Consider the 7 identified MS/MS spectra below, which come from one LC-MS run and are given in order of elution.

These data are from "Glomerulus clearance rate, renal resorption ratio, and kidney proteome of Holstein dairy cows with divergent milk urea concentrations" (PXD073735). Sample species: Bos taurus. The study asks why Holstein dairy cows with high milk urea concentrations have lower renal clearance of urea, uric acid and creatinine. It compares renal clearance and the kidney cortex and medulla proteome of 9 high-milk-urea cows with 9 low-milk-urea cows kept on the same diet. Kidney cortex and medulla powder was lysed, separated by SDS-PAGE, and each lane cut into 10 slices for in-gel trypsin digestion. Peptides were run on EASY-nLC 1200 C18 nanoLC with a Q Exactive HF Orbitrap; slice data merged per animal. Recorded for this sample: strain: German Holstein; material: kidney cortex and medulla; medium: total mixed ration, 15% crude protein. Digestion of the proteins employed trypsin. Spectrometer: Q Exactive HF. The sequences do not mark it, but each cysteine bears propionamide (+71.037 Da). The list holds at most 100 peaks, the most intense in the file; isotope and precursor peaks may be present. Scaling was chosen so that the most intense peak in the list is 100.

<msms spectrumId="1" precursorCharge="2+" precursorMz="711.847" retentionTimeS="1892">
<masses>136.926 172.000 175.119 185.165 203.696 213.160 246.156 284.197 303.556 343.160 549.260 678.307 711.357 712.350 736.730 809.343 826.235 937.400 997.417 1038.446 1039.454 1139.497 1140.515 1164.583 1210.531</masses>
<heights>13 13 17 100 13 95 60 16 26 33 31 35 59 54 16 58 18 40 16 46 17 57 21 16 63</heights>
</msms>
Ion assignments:
175.12 y1
246.16 y2
549.26 y5
678.31 y6
809.34 y7
937.40 y8
1038.45 y9
1139.50 y10
1210.53 y11
213.16 b2
284.20 b3
185.17 a2
1039.45 y9+i
Putative peptide: VLATTQMQ(deam)STDAR [99%]
Molecular formula: C57H99N17O23S
Precursor neutral mass: 1421.679 Da
Order not fixed by the main ion series: V1-L2, S9-D11

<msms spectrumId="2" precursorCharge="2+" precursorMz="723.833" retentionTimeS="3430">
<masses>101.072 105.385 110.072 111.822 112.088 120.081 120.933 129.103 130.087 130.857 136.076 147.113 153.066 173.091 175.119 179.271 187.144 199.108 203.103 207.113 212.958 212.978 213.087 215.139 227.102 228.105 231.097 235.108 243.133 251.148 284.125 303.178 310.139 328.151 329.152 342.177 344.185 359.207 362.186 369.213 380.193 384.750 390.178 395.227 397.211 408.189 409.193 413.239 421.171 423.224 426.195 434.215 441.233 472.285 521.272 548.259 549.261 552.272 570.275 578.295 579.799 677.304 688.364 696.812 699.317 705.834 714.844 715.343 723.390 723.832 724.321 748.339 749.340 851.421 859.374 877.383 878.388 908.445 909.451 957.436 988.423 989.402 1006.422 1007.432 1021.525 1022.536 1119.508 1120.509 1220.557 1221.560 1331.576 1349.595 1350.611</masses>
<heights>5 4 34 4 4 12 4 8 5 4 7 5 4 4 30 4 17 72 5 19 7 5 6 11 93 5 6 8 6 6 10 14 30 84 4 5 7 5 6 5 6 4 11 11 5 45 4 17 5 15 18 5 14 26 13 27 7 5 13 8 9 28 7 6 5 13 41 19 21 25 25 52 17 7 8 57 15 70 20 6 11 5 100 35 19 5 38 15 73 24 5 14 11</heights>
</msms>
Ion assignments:
175.12 y1
303.18 y2
434.22 y3
548.26 y4
677.30 y5
748.34 y6
877.38 y7
1006.42 y8
1119.51 y9
1220.56 y10
1349.60 y11
227.10 b2
328.15 b3
441.23 b4
570.28 b5
699.32 b6
859.37 y7-H2O
988.42 y8-H2O
989.40 y8-NH3
1331.58 y11-H2O
310.14 b3-H2O
423.22 b4-H2O
552.27 b5-H2O
199.11 a2
413.24 a4
723.83 p(2+)
187.14 TI-CO internal
203.10 ET-CO internal
213.09 ET-H2O internal
215.14 TI internal
231.10 ET internal
243.13 IE internal
101.07 imm. Q
112.09 imm. R-NH3
228.11 b2+i
329.15 b3+i
549.26 y4+i
749.34 y6+i
878.39 y7+i
1007.43 y8+i
1120.51 y9+i
1221.56 y10+i
Putative peptide: PETIEEAENMQR [99%]
Molecular formula: C58H95N17O24S
Precursor neutral mass: 1445.651 Da
Order not fixed by the main ion series: none

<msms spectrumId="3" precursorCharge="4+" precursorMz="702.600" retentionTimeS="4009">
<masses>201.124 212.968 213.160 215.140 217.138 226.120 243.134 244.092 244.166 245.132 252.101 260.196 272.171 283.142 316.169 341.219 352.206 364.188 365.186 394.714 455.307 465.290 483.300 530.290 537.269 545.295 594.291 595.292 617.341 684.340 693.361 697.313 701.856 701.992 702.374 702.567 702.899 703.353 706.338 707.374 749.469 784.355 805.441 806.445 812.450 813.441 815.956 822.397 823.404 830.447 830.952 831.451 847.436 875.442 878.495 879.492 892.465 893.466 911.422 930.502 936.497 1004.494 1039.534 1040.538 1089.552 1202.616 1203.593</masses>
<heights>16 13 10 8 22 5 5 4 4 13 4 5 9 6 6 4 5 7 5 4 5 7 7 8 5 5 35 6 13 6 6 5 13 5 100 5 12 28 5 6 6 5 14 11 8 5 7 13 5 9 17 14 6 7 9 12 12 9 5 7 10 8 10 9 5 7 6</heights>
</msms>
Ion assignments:
365.19 y3
537.27 y5
594.29 y6
707.37 y7
822.40 y8
213.16 b2
812.45 b7
201.12 y2-NH3
530.29 y6-CH4SO
892.47 b8-NH3
226.12 PGA internal
244.09 GAD internal
595.29 y6+i
823.40 y8+i
893.47 b8-NH3+i
Putative peptide: VLEDNKLPGAICSLTCGGADIGTAM(ox)AK at M+1 [90%]
Molecular formula: C117H200N32O41S3
Precursor neutral mass: 2806.371 Da (M+1 peak)
Order not fixed by the main ion series: V1-L2, E3-L7, P8-A19, T23-A24, M25-K27

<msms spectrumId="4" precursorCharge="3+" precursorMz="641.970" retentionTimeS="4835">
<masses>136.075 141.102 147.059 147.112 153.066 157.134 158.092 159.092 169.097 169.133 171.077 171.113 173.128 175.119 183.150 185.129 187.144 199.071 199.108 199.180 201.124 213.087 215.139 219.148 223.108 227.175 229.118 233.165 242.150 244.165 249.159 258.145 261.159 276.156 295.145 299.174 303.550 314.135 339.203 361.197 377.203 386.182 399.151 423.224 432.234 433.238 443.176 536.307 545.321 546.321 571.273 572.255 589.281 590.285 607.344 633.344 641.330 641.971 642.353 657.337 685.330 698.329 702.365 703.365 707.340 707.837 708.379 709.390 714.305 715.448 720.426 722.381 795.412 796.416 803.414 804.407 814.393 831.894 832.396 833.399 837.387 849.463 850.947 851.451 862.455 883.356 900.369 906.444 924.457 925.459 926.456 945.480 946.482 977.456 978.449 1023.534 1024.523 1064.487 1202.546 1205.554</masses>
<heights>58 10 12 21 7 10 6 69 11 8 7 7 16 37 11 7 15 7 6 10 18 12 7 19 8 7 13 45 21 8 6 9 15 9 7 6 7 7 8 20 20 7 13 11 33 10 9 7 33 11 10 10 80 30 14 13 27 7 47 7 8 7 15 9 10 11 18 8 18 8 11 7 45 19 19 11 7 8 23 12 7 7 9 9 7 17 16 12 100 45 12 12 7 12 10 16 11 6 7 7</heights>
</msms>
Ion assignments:
175.12 y1
361.20 y2
432.23 y3
545.32 y4
708.38 y5
795.41 y6
924.46 y7
1023.53 y8
242.15 b2
714.31 b6
158.09 y1-NH3
906.44 y7-H2O
883.36 b7-NH3
136.08 imm. Y
159.09 imm. W
433.24 y3+i
546.32 y4+i
796.42 y6+i
925.46 y7+i
926.46 y7+2i
Putative peptide: LQQDDNWVESYLAWR at M+1 [99%]
Molecular formula: C87H123N23O27
Precursor neutral mass: 1922.888 Da (M+1 peak)
Order not fixed by the main ion series: L1-Q2, Q3-N6

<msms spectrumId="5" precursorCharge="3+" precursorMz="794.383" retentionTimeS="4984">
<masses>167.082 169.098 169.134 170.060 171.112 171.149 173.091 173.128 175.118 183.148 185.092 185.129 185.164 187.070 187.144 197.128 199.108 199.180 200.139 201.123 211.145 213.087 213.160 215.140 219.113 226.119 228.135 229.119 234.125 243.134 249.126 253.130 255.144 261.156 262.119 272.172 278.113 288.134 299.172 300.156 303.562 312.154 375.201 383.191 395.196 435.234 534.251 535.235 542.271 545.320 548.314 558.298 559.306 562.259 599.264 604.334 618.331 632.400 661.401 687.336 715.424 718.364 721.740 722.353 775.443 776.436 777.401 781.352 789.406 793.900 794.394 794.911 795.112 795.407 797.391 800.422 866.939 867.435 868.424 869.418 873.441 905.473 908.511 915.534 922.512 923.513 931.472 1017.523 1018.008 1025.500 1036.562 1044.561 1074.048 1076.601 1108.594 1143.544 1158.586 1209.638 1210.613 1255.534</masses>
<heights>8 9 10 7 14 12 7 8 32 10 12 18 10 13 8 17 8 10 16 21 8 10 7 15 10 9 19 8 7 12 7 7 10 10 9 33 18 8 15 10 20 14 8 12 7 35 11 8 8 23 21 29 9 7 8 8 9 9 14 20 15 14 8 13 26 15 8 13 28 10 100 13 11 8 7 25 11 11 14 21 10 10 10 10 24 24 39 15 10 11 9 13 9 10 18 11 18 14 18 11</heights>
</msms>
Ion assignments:
175.12 y1
272.17 y2
435.23 y3
548.31 y4
661.40 y5
775.44 y6
922.51 y7
1108.59 y8
1209.64 y9
255.14 y2-NH3
923.51 y7+i
Putative peptide: EEGGNQQDEAITWFNIIYPR at M+1 [85%]
Molecular formula: C106H154N28O35
Precursor neutral mass: 2380.127 Da (M+1 peak)
Order not fixed by the main ion series: E1-I11

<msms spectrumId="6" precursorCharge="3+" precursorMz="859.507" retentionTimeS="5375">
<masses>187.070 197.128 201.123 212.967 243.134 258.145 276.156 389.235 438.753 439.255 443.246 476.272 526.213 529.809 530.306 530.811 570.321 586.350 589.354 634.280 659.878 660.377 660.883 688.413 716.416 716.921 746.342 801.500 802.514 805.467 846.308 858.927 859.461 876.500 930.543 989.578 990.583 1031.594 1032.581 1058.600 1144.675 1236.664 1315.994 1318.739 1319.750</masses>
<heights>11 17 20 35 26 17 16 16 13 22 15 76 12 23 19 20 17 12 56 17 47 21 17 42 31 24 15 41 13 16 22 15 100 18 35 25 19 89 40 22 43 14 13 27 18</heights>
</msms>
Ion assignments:
276.16 y2
389.24 y3
476.27 y4
589.35 y5
688.41 y6
801.50 y7
930.54 y8
1031.59 y9
1144.68 y10
805.47 b7
876.50 b8
438.75 b8(2+)
989.58 b9
1318.74 b12
659.88 b12(2+)
716.42 b13(2+)
258.15 y2-H2O
1058.60 b10-H2O
529.81 b10-H2O(2+)
586.35 b11-H2O(2+)
201.12 LS internal
243.13 LE internal
443.25 LSLE internal
439.26 b8(2+)+i
530.31 b10-H2O(2+)+i
530.81 b10-H2O(2+)+2i
660.38 b12(2+)+i
660.88 b12(2+)+2i
716.92 b13(2+)+i
990.58 b9+i
1319.75 b12+i
Putative peptide: LRNPPINALSLELLTELVISLEK at M+1 [99%]
Molecular formula: C117H203N29O35
Precursor neutral mass: 2575.499 Da (M+1 peak)
Order not fixed by the main ion series: L1-N7, S10-E12, E22-K23

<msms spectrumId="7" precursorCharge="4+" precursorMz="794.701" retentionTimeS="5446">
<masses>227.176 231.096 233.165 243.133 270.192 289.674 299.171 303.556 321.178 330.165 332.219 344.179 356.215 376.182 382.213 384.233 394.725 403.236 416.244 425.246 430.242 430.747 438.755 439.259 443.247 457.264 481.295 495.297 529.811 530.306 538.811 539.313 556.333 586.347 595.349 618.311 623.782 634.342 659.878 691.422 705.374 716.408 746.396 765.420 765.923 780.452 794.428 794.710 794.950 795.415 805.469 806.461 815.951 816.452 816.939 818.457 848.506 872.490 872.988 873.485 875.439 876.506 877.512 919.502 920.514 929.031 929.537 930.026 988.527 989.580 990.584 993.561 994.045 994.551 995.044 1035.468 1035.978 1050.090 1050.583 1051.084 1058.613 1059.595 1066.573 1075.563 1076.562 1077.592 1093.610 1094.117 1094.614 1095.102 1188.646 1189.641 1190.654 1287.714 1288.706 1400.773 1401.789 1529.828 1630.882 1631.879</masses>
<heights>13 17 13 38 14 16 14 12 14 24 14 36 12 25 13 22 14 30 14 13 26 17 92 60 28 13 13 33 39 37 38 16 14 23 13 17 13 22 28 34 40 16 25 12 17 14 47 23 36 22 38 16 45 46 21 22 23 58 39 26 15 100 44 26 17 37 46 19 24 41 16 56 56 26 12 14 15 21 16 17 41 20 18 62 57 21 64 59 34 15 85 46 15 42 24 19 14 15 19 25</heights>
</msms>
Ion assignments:
376.18 y3
618.31 y5
746.40 y6
875.44 y7
988.53 y8
1075.56 y9
1188.65 y10
1287.71 y11
1400.77 y12
1529.83 y13
765.42 y13(2+)
1630.88 y14
815.95 y14(2+)
872.49 y15(2+)
929.03 y16(2+)
993.56 y17(2+)
1050.09 y18(2+)
1093.61 y19(2+)
270.19 b2
384.23 b3
481.30 b4
289.67 b5(2+)
691.42 b6
805.47 b7
403.24 b7(2+)
876.51 b8
438.76 b8(2+)
989.58 b9
495.30 b9(2+)
538.81 b10(2+)
595.35 b11(2+)
659.88 b12(2+)
716.41 b13(2+)
394.73 b7-NH3(2+)
430.24 b8-NH3(2+)
1058.61 b10-H2O
1059.60 b10-NH3
529.81 b10-H2O(2+)
530.31 b10-NH3(2+)
586.35 b11-H2O(2+)
848.51 a8
227.18 LL internal
231.10 TE internal
243.13 LE internal
299.17 INA internal
330.17 SLE internal
344.18 LTE internal
356.22 LEL internal
443.25 LSLE internal
457.26 ELLT internal
430.75 b8-NH3(2+)+i
439.26 b8(2+)+i
539.31 b10(2+)+i
765.92 y13(2+)+i
816.45 y14(2+)+i
872.99 y15(2+)+i
873.49 y15(2+)+2i
877.51 b8+i
929.54 y16(2+)+i
990.58 b9+i
1050.58 y18(2+)+i
1051.08 y18(2+)+2i
1076.56 y9+i
1094.12 y19(2+)+i
1094.61 y19(2+)+2i
1189.64 y10+i
1190.65 y10+2i
1631.88 y14+i
Putative peptide: LRNPPINALSLELLTELVISLEKLENDK at M+1 [99%]
Molecular formula: C142H244N36O45
Precursor neutral mass: 3174.775 Da (M+1 peak)
Order not fixed by the main ion series: L1-R2, L24-E25, N26-K28